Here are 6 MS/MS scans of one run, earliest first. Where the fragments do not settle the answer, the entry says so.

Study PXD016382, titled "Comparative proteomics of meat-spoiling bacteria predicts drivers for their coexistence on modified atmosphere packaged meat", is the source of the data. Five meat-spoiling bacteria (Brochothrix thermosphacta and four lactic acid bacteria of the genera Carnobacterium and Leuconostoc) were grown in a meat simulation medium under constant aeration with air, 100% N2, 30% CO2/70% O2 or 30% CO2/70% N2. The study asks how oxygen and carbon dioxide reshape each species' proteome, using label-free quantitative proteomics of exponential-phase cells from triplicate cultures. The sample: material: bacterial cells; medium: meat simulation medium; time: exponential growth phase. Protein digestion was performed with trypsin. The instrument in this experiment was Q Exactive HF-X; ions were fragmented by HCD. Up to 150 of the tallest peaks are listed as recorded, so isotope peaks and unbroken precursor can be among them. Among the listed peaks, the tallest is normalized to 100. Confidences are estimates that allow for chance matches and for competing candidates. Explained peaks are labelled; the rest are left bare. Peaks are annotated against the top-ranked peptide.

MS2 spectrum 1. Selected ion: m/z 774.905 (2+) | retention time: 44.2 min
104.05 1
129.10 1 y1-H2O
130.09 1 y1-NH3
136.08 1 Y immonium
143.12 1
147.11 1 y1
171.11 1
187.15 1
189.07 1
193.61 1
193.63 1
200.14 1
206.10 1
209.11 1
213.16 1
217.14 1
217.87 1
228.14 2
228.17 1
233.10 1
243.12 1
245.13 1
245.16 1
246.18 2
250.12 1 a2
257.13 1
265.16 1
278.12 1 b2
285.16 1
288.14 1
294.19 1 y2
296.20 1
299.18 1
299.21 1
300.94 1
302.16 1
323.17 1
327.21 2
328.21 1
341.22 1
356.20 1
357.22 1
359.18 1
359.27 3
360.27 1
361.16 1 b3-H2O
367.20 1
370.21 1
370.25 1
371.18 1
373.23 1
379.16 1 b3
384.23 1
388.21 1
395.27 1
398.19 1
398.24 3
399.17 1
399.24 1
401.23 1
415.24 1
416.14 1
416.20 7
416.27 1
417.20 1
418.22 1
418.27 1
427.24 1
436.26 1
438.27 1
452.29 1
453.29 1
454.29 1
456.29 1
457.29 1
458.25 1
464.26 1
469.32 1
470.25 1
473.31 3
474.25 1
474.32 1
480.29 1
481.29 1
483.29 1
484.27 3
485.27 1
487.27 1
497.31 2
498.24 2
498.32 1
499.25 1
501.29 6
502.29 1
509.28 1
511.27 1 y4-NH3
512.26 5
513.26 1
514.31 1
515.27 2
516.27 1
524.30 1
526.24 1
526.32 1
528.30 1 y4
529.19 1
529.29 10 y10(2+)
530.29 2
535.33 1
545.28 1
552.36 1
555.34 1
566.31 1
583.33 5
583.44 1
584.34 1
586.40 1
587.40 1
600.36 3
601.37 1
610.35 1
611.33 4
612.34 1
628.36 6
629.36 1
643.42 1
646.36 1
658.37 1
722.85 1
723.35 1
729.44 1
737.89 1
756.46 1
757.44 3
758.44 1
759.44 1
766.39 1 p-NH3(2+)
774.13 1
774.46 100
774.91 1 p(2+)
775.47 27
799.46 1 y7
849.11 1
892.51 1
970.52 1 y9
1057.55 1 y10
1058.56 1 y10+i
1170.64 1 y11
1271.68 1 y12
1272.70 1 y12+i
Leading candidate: NYTISGNASLPHFK, 0.90
Calculated monoisotopic mass: 1547.7732 Da
Intensity explained: 8%
Measured neutral mass: 1547.795 Da
Order taken from the database: N1-Y2, G6-N7, A8-L10, P11-H12

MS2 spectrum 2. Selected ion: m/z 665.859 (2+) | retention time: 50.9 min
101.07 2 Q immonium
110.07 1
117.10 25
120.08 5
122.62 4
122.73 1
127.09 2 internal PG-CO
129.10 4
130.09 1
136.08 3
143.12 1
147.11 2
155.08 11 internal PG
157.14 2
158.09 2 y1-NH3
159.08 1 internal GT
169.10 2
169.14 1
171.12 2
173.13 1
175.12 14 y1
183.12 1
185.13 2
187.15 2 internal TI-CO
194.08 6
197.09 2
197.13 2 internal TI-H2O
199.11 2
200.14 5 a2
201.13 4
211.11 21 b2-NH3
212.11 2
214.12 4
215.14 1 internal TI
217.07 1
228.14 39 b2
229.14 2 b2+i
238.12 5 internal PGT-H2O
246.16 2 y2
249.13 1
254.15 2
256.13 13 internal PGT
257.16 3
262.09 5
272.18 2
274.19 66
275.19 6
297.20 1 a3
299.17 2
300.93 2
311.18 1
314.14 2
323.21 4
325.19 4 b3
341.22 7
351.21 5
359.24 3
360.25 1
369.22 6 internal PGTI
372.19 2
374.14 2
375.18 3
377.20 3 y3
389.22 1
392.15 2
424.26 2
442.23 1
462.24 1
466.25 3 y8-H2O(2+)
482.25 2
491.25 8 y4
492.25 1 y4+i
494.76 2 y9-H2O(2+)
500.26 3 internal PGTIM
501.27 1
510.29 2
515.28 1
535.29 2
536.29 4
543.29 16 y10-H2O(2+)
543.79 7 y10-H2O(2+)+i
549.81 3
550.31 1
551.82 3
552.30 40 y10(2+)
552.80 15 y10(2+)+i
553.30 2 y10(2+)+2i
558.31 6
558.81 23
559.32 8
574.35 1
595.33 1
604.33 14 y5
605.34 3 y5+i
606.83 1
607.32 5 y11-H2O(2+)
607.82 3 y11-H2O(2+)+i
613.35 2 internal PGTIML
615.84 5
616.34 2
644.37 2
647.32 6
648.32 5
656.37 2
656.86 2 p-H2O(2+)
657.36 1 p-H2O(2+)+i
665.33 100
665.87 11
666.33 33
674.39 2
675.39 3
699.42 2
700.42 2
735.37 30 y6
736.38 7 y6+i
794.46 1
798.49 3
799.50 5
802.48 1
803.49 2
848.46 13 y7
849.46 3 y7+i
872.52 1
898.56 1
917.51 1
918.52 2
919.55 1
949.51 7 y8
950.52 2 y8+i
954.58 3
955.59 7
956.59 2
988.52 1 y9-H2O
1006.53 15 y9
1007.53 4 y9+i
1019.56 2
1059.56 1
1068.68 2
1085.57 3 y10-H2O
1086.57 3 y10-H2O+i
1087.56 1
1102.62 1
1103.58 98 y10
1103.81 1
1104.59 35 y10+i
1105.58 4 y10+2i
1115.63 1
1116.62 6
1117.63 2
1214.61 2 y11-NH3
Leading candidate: VQPGTIMLNMAR, 0.99
Calculated monoisotopic mass: 1329.6897 Da
Intensity explained: 50%
Measured neutral mass: 1329.703 Da
Order taken from the database: V1-Q2

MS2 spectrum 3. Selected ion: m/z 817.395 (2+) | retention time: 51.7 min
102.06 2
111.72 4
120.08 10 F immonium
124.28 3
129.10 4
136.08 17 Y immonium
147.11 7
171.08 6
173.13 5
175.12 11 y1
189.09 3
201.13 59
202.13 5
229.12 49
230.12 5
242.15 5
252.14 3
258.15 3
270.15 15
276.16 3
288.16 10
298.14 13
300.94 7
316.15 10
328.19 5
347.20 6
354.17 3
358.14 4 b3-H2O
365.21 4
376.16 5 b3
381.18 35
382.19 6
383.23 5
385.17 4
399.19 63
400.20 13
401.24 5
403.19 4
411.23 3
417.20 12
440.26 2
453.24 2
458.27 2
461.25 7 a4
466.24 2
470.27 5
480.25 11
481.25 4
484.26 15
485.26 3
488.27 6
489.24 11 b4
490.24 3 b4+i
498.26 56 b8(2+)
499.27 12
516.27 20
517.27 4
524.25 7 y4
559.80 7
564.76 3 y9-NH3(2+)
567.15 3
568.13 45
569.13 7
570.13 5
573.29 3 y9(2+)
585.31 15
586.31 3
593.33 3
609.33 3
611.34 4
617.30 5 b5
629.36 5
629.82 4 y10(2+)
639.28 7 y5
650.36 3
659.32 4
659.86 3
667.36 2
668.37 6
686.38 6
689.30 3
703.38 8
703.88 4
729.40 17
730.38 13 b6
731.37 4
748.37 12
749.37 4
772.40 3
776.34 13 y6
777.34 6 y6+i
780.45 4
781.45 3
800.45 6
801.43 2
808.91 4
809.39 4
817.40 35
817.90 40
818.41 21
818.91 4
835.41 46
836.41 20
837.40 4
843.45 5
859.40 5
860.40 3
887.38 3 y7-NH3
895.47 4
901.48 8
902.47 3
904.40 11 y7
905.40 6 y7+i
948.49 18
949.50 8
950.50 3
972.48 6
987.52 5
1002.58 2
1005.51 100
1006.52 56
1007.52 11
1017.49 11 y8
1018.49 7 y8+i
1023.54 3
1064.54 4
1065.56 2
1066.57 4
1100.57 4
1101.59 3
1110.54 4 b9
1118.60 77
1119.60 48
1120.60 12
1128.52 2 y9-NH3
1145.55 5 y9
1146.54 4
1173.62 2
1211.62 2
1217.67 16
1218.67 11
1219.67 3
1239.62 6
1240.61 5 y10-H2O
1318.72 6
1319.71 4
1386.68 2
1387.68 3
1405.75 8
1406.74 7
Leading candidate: [Gln->pyro-Glu]-QTYLQLQHDFSDR, 0.90
Calculated monoisotopic mass: 1632.7532 Da
Intensity explained: 15%
Measured neutral mass: 1632.775 Da
Order taken from the database: Q1-Y3, F10-D12
Probable second peptide in the scan: DISTVLGISYTHAEK (2+), giving y1 147.11, b2 229.12, y2 276.16, b3 316.15, y3 347.20, b4 417.20, y4 484.26, b5 516.27, y5 585.31, b6 629.36, b7 686.38, y6 748.37, y7 835.41, y8 948.49, y9 1005.51, y10 1118.60, y11 1217.67, y12 1318.72, y13 1405.75

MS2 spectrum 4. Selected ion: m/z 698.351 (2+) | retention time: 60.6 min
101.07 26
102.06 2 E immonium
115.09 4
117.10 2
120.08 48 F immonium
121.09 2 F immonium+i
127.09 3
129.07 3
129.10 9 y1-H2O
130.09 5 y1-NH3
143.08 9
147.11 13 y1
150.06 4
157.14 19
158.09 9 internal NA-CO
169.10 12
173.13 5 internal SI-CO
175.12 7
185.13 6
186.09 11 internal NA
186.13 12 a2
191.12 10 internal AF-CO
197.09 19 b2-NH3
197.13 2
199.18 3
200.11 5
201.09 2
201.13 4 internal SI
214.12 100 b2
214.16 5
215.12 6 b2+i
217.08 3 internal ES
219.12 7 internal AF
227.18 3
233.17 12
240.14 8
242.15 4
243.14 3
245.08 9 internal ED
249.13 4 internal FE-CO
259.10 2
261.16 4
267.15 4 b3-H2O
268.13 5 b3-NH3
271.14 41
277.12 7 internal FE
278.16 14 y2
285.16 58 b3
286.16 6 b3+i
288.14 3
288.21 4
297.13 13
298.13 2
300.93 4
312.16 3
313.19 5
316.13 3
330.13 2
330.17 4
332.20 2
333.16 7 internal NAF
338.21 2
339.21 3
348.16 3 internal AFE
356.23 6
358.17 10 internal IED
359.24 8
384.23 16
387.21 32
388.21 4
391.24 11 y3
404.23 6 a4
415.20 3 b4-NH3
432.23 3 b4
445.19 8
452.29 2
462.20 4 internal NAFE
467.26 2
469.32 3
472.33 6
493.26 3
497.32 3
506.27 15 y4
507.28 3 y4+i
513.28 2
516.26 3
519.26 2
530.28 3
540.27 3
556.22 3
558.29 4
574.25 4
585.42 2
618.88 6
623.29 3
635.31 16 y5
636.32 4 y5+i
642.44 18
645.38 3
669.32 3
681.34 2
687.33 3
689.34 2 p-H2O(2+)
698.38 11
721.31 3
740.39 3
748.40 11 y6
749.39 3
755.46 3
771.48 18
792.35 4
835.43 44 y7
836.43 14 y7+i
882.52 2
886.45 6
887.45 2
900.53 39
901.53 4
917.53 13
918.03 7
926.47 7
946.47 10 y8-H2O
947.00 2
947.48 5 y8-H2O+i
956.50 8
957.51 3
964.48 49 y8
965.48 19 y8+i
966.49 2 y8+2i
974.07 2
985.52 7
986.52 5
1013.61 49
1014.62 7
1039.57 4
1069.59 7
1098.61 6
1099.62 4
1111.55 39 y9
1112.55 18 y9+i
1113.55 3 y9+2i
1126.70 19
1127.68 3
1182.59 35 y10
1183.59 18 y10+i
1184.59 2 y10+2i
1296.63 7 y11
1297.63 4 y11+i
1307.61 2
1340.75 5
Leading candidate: VNAFESIEDIMK, 0.99
Calculated monoisotopic mass: 1394.6752 Da
Intensity explained: 53%
Measured neutral mass: 1394.687 Da
Order taken from the database: none
Probable second peptide in the scan: AAQILEEGLLALR (2+), giving b2 143.08, y1 175.12, b3 271.14, y2 288.21, y3 359.24, b4 384.23, y4 472.33, b5 497.32, y5 585.42, y6 642.44, y7 771.48, y8 900.53, y9 1013.61, y10 1126.70

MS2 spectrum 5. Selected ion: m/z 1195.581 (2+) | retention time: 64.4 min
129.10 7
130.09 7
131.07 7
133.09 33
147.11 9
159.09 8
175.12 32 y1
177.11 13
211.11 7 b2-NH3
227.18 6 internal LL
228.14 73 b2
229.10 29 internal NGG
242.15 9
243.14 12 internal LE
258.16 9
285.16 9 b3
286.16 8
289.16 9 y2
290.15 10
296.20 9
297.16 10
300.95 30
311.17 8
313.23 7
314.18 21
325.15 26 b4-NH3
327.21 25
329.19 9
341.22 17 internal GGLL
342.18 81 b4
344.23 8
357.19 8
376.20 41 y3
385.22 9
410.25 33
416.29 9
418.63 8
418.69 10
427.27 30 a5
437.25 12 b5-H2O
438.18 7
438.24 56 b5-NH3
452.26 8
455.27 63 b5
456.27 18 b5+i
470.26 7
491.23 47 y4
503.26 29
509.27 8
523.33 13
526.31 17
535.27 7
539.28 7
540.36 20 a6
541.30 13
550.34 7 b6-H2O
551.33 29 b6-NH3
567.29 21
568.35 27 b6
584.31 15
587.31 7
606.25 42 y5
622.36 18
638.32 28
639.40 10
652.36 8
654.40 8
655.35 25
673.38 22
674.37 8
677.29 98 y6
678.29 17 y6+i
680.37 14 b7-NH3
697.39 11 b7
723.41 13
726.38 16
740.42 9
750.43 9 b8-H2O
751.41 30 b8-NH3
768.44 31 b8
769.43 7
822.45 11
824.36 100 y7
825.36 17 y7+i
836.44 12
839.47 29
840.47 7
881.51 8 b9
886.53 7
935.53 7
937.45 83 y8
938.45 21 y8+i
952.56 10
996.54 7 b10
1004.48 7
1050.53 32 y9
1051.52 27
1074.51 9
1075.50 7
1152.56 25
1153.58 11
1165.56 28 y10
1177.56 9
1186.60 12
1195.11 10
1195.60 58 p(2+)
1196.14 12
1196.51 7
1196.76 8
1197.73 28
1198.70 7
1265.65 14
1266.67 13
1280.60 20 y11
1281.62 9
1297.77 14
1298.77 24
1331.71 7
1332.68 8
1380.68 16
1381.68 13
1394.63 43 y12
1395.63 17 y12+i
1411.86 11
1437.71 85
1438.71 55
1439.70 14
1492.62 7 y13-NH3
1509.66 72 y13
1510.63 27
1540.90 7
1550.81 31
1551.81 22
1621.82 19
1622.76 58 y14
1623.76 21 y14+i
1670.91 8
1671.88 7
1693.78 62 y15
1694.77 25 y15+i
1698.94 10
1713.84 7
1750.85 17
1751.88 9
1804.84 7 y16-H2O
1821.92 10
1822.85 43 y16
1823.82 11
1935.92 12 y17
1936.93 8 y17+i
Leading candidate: INGGLLEALDNDDILFADDSNR, 0.60; else INGGLIEALDNDDILFADDSNR, 0.30
Measured neutral mass: 2389.147 Da
Probable second peptide in the scan: INVQLAEAIGDLTNTYGINVDR (2+), giving y2 290.15, b3 327.21, y4 503.26, y6 673.38, y7 836.44, b8 839.47, b9 952.56, y13 1437.71, y17 1821.92

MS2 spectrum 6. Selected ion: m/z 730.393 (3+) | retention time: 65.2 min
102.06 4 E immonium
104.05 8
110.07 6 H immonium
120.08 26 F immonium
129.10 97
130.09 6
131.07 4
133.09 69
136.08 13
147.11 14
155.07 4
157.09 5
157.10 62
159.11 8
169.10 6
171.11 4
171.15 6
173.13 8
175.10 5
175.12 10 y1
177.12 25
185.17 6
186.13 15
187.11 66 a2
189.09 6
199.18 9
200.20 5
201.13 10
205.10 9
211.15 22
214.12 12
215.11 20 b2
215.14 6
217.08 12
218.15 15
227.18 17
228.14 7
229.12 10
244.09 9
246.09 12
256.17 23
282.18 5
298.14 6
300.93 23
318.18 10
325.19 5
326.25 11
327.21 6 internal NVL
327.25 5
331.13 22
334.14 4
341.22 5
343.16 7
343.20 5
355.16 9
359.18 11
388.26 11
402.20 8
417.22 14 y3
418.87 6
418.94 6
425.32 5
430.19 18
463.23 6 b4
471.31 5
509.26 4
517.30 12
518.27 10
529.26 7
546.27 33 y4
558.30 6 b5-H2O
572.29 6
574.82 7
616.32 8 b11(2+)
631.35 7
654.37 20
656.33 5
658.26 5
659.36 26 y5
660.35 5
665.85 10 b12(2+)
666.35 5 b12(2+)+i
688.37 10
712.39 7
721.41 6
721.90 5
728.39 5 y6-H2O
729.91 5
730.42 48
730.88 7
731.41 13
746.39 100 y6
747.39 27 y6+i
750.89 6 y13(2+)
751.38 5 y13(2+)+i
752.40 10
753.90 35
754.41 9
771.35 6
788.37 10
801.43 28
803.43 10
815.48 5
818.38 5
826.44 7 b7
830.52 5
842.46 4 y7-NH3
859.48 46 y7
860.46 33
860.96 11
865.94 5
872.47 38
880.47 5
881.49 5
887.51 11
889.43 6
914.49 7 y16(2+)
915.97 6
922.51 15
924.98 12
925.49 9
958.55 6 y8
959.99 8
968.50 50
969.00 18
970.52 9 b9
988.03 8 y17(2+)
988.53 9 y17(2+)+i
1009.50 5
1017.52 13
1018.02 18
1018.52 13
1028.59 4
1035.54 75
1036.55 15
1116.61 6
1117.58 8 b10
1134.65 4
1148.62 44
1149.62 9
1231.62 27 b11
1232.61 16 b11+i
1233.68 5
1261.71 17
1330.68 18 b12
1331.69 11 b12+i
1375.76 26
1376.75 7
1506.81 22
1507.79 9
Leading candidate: DVFTLIHGSFNVLSLENQR, 0.99
Calculated monoisotopic mass: 2188.1277 Da
Intensity explained: 27%
Measured neutral mass: 2188.157 Da
Order taken from the database: D1-V2, G8-S9, N17-Q18